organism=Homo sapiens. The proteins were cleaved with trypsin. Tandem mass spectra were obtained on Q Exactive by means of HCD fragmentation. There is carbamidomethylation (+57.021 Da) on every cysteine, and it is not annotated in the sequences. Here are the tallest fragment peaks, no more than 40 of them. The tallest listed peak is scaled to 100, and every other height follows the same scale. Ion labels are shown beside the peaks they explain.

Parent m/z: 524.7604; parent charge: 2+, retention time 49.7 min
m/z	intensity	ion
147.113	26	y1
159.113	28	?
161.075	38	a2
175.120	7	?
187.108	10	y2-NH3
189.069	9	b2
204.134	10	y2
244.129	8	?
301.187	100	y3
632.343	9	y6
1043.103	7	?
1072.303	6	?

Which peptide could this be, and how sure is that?
#1 GMEVTMVPGK (prob. 0.99)

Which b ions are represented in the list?
b2.

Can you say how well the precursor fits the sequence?
The expected m/z is 524.7619, making the error -2.9 ppm.

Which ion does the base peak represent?
The signal at m/z 301.187 corresponds to y3, namely the last 3 residues (PGK), charge 1+.

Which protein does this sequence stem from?
Uroporphyrinogen decarboxylase (UROD, P06132), residues 95 to 104.